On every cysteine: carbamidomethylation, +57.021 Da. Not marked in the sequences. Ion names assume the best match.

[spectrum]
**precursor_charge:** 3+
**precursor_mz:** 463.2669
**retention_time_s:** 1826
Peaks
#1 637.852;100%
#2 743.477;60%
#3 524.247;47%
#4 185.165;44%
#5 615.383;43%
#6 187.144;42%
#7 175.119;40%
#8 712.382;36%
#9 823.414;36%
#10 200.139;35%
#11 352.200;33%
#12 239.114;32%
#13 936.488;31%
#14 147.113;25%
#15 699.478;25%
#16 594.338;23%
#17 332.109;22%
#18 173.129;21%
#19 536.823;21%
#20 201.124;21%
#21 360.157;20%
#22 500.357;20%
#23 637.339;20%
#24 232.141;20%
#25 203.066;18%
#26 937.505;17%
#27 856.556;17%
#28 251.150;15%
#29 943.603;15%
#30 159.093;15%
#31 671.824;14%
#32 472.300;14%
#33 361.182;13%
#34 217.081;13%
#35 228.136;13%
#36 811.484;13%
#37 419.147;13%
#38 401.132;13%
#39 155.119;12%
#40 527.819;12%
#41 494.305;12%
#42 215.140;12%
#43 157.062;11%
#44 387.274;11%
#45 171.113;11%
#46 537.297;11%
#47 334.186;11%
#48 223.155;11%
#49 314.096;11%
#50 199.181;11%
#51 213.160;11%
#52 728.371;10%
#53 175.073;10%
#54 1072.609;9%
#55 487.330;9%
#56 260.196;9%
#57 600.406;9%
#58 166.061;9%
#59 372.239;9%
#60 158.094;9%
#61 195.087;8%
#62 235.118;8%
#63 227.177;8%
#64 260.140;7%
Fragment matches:
637.852,y(11)++
743.477,y(6)
615.383,y(5)
175.119,y(1)
594.338,y(10)++
332.109,internal-SDE
173.129,a(2)
536.823,y(9)++
201.124,b(2)
500.357,y(4)
856.556,y(7)
943.603,y(8)
472.300,y(8)++
527.819,y(9)-H2O++
387.274,y(3)
372.239,y(6)++
158.094,y(1)-NH3
Assignment: LSDESIKDILVR [99%]
PTMs: none; Precursor error: +5.1 ppm; Share of listed intensity explained: 36%; Bonds covered: 10 of 11; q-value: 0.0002; Precursor neutral mass: 1386.779 Da; Order taken from the database: L10-V11

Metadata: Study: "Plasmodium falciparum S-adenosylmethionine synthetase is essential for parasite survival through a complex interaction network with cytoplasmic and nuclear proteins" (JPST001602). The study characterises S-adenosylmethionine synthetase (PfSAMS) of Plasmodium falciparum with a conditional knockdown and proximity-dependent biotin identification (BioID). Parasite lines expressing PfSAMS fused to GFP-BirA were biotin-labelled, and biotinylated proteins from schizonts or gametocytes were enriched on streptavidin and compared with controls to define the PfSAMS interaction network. Sample details: organism: Plasmodium falciparum; strain: NF54; extract: streptavidin pull-down of biotinylated proteins; method: nanoLC-MS/MS Orbitrap Exploris 480 DDA positive mode. Proteins were cut into peptides with trypsin. Tandem mass spectra were obtained by HCD.